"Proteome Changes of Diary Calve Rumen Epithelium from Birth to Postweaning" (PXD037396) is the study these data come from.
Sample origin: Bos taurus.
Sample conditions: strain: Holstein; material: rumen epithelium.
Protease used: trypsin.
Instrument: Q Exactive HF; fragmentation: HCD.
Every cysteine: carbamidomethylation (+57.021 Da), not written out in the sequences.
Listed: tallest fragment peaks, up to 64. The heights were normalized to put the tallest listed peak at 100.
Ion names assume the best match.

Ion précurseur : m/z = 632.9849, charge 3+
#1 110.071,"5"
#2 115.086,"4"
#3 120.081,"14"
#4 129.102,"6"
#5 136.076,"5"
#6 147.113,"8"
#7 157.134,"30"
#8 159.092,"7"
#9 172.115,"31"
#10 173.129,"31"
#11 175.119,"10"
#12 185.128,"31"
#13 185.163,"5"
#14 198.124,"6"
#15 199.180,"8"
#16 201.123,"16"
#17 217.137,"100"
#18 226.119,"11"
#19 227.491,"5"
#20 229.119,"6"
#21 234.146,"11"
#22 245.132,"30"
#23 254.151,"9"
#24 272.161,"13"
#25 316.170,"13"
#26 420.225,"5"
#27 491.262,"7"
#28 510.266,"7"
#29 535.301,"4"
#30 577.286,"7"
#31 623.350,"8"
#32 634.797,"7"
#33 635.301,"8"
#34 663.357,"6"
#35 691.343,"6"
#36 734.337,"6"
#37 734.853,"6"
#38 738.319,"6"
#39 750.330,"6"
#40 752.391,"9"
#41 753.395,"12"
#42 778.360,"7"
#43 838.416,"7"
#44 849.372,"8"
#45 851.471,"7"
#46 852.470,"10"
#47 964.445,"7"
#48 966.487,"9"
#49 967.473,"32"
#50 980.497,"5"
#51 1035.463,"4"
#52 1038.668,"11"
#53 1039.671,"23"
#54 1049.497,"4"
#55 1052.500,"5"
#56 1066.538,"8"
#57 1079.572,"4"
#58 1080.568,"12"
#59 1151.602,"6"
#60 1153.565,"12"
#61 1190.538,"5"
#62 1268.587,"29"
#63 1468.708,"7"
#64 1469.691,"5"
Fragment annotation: a2 at 217.137 | y8 at 967.473 | int LS-28 at 173.129 | int IA at 185.128 | b2 at 245.132 | int IA-28 at 157.134 | y11 at 1268.587 | int LS at 201.123 | int ALS at 272.161 | b3 at 316.170 | y10 at 1153.565 | y2 at 234.146 | int ALS-18 at 254.151 | y9 at 1066.538 | y11^2 M+1 at 635.301 | y1 at 147.113 | y7 at 838.416 | y10^2 at 577.286 | y11^2 at 634.797 | y4 at 491.262 | y13 at 1468.708 | W immonium at 159.092 | y13^2 at 734.853 | int ID at 229.119 | y12^2 at 691.343 | y1-18 at 129.102 | y3 at 420.225 | H immonium at 110.071 | y9-17 at 1049.497
Possible sequences:
#1 MIALSIDSVED[Dehydrated]HLAWSK	0.80
#2 MIALSIDSVE[Dehydrated]DHLAWSK	0.05
Same sequence; the site is what is uncertain.
Precursor neutral mass: 1895.933 Da